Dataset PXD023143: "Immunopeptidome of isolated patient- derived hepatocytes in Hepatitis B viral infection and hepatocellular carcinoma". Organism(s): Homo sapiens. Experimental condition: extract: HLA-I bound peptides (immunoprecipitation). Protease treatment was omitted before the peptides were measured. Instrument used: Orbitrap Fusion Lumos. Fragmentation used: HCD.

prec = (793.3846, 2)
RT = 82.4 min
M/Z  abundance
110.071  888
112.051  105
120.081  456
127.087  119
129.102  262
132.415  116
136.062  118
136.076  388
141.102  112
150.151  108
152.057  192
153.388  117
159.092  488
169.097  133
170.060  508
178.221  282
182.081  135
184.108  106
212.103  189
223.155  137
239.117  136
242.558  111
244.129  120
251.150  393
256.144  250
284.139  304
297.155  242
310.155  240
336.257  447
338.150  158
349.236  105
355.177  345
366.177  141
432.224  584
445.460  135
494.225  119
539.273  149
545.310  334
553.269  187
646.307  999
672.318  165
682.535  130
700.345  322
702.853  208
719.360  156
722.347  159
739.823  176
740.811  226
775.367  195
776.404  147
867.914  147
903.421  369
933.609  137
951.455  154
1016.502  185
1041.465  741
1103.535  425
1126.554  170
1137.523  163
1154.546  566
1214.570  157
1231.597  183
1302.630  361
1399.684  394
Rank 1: WPAQSIQDDIHLY, probability 0.99
Chemical formula: C73H104N18O22; Error: -1.6 ppm; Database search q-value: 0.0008; Protein's organism: Homo sapiens; Residues whose order the peaks leave open: none
Annotation:
ion	m/z
b11(2+)	646.307
immonium H	110.071
b9	1041.465
y3	432.224
b10	1154.546
immonium W	159.092
y9	1103.535
y12	1399.684
internal-IH	251.150
immonium Y	136.076
y7	903.421
y11	1302.630
b3	355.177
y4	545.310
y12(2+)	700.345
b2	284.139
a2	256.144
internal-PAQ	297.155
b12(2+)	702.853
y6	775.367
y8	1016.502
y10	1231.597
a10	1126.554
b10-NH3	1137.523
y10-NH3	1214.570
internal-DIH	366.177
internal-IH-CO	223.155
y1	182.081
internal-PA	169.097
internal-PA-CO	141.102